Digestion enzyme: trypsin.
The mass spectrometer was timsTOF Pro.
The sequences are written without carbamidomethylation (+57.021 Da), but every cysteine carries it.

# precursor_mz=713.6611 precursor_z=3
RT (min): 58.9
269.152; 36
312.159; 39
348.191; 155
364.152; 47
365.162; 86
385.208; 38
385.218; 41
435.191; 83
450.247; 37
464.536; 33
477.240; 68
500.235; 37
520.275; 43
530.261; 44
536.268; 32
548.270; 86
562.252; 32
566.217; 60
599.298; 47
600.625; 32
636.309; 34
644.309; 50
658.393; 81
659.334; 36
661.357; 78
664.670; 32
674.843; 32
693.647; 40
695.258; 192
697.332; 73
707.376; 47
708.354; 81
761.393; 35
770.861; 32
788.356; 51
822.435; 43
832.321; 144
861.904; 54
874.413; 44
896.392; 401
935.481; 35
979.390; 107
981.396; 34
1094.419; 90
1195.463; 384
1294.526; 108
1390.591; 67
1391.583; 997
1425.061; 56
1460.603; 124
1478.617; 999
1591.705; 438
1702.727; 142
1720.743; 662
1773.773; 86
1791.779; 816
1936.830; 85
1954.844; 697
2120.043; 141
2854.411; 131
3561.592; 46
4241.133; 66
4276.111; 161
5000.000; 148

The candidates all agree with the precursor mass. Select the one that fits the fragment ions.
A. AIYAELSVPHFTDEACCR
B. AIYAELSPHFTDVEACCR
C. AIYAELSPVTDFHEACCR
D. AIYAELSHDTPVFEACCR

C
Number of matched b and y ions: 13 for A, 13 for B, 17 for C and 12 for D.

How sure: 0.99
Peak identities:
566.217 y4
695.258 y5
832.321 y6
979.390 y7
1094.419 y8
1195.463 y9
1294.526 y10
1391.583 y11
1478.617 y12
1591.705 y13
1720.743 y14
1791.779 y15
896.392 y15++
1954.844 y16
348.191 b3
548.270 b5
661.357 b6
1460.603 y12-H2O
1702.727 y14-H2O
1773.773 y15-H2O
1936.830 y16-H2O
530.261 b5-H2O
520.275 a5
364.152 int(YAE)
385.208 int(SPVT)
697.332 int(PVTDFH)